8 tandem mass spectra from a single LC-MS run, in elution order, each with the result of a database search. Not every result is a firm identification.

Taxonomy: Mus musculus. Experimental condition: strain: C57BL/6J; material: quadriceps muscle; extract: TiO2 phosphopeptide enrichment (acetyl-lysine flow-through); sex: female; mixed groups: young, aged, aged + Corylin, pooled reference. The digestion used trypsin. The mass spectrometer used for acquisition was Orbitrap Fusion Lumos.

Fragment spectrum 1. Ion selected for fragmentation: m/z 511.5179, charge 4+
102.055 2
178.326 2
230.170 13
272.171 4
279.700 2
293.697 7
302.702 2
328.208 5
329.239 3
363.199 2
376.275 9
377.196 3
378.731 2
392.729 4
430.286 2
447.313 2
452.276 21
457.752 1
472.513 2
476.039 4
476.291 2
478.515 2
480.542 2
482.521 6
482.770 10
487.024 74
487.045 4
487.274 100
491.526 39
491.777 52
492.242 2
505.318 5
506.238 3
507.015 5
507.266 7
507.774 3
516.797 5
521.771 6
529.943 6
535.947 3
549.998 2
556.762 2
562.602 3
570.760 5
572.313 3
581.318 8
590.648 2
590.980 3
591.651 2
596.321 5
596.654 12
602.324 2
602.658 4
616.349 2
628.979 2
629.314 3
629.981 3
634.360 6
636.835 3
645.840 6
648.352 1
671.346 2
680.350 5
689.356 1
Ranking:
1) [+229.1629]-VTRS[+79.9663]Q[+0.9840]EELREEK[+229.1629]	fairly high
Error: -1.3 ppm | Backbone bonds with an ion: 10 of 11
Fragment assignments: 376.275 is y1 | 505.318 is y2 | 634.360 is y3 | 452.276 is y5^2 | 516.797 is y6^2 | 581.318 is y7^2 | 645.840 is y8^2 | 329.239 is b1 | 430.286 is b2 | 293.697 is b3^2 | 377.196 is b4^2 | 506.238 is b6^2 | 570.760 is b7^2 | 616.349 is y3-H2O | 572.313 is y7-H2O^2 | 636.835 is y8-H2O^2 | 680.350 is y9-H3PO4^2 | 328.208 is b4-H3PO4^2 | 392.729 is b5-H3PO4^2 | 521.771 is b7-H3PO4^2 | 487.024 is prec-H3PO4^4 | 507.015 is prec-H2O^4 | 507.266 is prec-NH3^4 | 102.055 is immonium E | 230.170 is cleaved tag | 487.274 is prec-H3PO4^4 M+1

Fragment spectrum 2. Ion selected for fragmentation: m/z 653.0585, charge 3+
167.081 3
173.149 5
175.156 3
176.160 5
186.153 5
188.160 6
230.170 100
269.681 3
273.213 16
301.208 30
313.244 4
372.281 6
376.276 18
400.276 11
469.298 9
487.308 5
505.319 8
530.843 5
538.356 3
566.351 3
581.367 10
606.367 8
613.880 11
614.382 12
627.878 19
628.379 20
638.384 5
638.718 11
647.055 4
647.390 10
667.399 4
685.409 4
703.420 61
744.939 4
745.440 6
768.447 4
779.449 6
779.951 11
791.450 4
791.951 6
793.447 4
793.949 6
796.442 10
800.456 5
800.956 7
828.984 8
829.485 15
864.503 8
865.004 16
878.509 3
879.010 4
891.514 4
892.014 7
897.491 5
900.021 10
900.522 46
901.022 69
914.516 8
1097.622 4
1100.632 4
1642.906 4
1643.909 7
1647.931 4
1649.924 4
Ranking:
1) [+229.1629]-AVS[-18.0106]PTETK[+229.1629]PTEK[+229.1629]	fairly high
Error: +1.9 ppm | Backbone bonds with an ion: 11 of 11
Fragment assignments: 376.276 is y1 | 505.319 is y2 | 606.367 is y3 | 703.420 is y4 | 530.843 is y5^2 | 581.367 is y6^2 | 744.939 is y9^2 | 779.449 is y10^2 | 828.984 is y11^2 | 301.208 is b1 | 400.276 is b2 | 469.298 is b3 | 566.351 is b4 | 667.399 is b5 | 796.442 is b6 | 897.491 is b7 | 627.878 is b8^2 | 791.450 is b11^2 | 487.308 is y2-H2O | 685.409 is y4-H2O | 273.213 is a1 | 372.281 is a2 | 538.356 is a4 | 768.447 is a6 | 647.055 is prec-H2O^3 | 230.170 is cleaved tag | 628.379 is b8^2 M+1 | 745.440 is y9^2 M+1 | 779.951 is y10^2 M+1 | 791.951 is b11^2 M+1 | 829.485 is y11^2 M+1

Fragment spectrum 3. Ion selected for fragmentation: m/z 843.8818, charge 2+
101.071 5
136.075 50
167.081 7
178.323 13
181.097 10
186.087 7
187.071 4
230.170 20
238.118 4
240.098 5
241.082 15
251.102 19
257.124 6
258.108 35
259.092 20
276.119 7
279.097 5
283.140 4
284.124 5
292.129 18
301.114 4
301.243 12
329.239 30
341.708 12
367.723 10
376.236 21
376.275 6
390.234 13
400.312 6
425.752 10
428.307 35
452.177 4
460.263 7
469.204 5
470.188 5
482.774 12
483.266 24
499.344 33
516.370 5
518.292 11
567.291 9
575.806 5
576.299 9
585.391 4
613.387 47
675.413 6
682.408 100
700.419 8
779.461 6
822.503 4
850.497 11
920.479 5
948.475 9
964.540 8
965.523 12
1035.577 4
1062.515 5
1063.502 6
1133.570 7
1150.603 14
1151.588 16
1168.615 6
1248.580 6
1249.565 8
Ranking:
1) [+229.1629]-VVANS[+79.9663]PANADYQE	high
Error: -0.6 ppm | Backbone bonds with an ion: 8 of 12
Fragment assignments: 276.119 is y2 | 329.239 is b1 | 428.307 is b2 | 499.344 is b3 | 613.387 is b4 | 948.475 is b7 | 1062.515 is b8 | 1248.580 is b10 | 258.108 is y2-H2O | 259.092 is y2-NH3 | 682.408 is b5-H3PO4 | 779.461 is b6-H3PO4 | 850.497 is b7-H3PO4 | 964.540 is b8-H3PO4 | 1035.577 is b9-H3PO4 | 1150.603 is b10-H3PO4 | 301.243 is a1 | 400.312 is a2 | 585.391 is a4 | 920.479 is a7 | 186.087 is AN internal | 187.071 is AD internal | 251.102 is DY-CO internal | 257.124 is ANA internal | 279.097 is DY internal | 283.140 is PAN internal | 292.129 is YQ internal | 301.114 is NAD internal | 469.204 is PANAD internal | 101.071 is immonium Q | 136.075 is immonium Y | 230.170 is cleaved tag

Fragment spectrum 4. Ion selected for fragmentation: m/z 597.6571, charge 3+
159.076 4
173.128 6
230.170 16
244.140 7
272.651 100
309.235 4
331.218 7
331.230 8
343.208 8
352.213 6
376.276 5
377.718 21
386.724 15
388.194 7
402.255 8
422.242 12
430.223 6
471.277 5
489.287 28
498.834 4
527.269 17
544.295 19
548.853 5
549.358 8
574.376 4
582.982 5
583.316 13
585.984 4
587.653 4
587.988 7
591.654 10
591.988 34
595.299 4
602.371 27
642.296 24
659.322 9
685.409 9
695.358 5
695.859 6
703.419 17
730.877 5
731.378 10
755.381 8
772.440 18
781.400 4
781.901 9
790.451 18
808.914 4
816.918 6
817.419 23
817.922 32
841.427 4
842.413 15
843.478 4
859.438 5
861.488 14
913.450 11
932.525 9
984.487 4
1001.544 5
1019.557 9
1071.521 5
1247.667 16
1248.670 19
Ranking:
1) [+229.1629]-TASLTSAASIDGSRS[-18.0106]R	medium
2) [+229.1629]-TASLTSAASIDGS[-18.0106]RSR	very low
Fragment assignments (top candidate): 244.140 is y2 | 544.295 is y5 | 272.651 is y5^2 | 659.322 is y6 | 859.438 is y8 | 430.223 is y8^2 | 595.299 is y12^2 | 695.358 is y14^2 | 730.877 is y15^2 | 331.218 is b1 | 402.255 is b2 | 489.287 is b3 | 602.371 is b4 | 703.419 is b5 | 790.451 is b6 | 861.488 is b7 | 932.525 is b8 | 1019.557 is b9 | 1247.667 is b11 | 527.269 is y5-NH3 | 642.296 is y6-NH3 | 755.381 is y7-NH3 | 841.427 is y8-H2O | 842.413 is y8-NH3 | 913.450 is y9-NH3 | 984.487 is y10-NH3 | 1071.521 is y11-NH3 | 471.277 is b3-H2O | 685.409 is b5-H2O | 772.440 is b6-H2O | 843.478 is b7-H2O | 1001.544 is b9-H2O | 574.376 is a4 | 591.654 is prec-H2O^3 | 159.076 is AS internal | 230.170 is cleaved tag | 695.859 is y14^2 M+1 | 1248.670 is b11 M+1

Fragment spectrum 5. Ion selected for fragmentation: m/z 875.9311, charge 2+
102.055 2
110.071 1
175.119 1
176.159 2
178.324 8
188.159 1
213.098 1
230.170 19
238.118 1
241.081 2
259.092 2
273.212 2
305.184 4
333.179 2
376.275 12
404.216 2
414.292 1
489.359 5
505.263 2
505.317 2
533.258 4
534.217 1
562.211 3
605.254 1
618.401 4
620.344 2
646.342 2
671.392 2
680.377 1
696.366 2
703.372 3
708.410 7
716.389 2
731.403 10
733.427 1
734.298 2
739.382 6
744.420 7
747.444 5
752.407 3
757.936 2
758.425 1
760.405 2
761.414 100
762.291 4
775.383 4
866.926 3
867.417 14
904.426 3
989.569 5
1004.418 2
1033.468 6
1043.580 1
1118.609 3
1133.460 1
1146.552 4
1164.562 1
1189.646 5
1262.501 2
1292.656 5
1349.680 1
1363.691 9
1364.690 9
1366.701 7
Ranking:
1) [+229.1629]-VFC[+47.9847]M[+15.9949]TEEELK[+229.1629]	very low
Fragment assignments: 376.275 is y1 | 489.359 is y2 | 618.401 is y3 | 747.444 is y4 | 1004.418 is b6 | 1133.460 is b7 | 1262.501 is b8 | 866.926 is prec-H2O^2 | 867.417 is prec-NH3^2 | 102.055 is immonium E | 230.170 is cleaved tag

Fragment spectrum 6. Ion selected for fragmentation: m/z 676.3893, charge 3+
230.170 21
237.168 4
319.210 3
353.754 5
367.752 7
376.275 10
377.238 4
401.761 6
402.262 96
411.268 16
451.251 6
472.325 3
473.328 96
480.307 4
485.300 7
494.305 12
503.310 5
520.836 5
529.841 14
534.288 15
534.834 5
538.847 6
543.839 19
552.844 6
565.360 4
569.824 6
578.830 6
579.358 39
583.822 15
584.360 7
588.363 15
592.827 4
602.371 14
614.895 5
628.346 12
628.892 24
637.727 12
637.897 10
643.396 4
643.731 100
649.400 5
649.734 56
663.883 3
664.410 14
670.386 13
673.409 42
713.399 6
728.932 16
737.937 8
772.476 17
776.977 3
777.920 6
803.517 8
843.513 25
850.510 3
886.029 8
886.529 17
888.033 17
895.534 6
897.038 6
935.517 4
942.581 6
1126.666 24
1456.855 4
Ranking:
1) [+229.1629]-FK[+229.1629]SPS[+79.9663]VAVAQ[+0.9840]PK[+229.1629]	fairly high
Error: -0.6 ppm | Backbone bonds with an ion: 10 of 11
Fragment assignments: 376.275 is y1 | 473.328 is y2 | 237.168 is y2^2 | 602.371 is y3 | 673.409 is y4 | 772.476 is y5 | 843.513 is y6 | 942.581 is y7 | 377.238 is b1 | 367.752 is b2^2 | 411.268 is b3^2 | 592.827 is b6^2 | 628.346 is b7^2 | 713.399 is b9^2 | 777.920 is b10^2 | 584.360 is y3-H2O | 776.977 is y11-H3PO4^2 | 803.517 is b3-H2O | 402.262 is b3-H2O^2 | 494.305 is b5-H3PO4^2 | 534.288 is b5-H2O^2 | 543.839 is b6-H3PO4^2 | 583.822 is b6-H2O^2 | 579.358 is b7-H3PO4^2 | 628.892 is b8-H3PO4^2 | 664.410 is b9-H3PO4^2 | 1456.855 is b10-H3PO4 | 728.932 is b10-H3PO4^2 | 643.731 is prec-H3PO4^3 | 670.386 is prec-H2O^3 | 230.170 is cleaved tag

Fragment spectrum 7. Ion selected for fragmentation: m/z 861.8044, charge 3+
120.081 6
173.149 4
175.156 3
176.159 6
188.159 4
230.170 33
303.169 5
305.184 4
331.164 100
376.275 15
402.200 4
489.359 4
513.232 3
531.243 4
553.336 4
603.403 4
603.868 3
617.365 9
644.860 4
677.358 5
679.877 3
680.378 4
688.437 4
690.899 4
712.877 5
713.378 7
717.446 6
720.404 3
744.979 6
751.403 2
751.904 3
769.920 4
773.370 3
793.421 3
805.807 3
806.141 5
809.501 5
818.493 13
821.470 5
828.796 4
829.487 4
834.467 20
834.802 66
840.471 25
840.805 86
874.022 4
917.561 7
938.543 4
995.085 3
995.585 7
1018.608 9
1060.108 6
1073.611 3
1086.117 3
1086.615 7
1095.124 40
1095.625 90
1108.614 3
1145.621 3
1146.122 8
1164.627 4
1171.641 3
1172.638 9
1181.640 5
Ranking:
1) [+229.1629]-C[+45.9877]SELEEELK[+229.1629]TVTNNLK[+229.1629]	low
Fragment assignments: 376.275 is y1 | 489.359 is y2 | 603.403 is y3 | 717.446 is y4 | 818.493 is y5 | 917.561 is y6 | 1018.608 is y7 | 688.437 is y8^2 | 744.979 is y9^2 | 809.501 is y10^2 | 874.022 is y11^2 | 938.543 is y12^2 | 995.085 is y13^2 | 230.170 is cleaved tag | 995.585 is y13^2 M+1

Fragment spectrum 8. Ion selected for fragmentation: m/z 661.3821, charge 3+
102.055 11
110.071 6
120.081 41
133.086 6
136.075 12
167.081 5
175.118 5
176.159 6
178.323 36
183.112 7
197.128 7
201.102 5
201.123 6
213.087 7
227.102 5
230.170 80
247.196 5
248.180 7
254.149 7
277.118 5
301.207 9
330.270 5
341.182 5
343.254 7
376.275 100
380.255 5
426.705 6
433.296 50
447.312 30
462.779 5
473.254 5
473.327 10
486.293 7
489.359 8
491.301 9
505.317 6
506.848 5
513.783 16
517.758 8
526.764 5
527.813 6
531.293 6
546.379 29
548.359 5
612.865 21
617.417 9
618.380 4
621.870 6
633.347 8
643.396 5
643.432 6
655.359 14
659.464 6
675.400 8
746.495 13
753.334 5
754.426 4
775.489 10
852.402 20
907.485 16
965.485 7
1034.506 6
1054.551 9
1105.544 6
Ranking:
1) [+229.1629]-AGDS[+79.9663]IVLSAISILGK[+229.1629]	high
Error: -1.1 ppm | Backbone bonds with an ion: 10 of 14
Fragment assignments: 376.275 is y1 | 433.296 is y2 | 546.379 is y3 | 659.464 is y4 | 746.495 is y5 | 301.207 is b1 | 473.254 is b3 | 753.334 is b5 | 852.402 is b6 | 965.485 is b7 | 655.359 is b5-H3PO4 | 754.426 is b6-H3PO4 | 1034.506 is b8-H2O | 1105.544 is b9-H2O | 230.170 is cleaved tag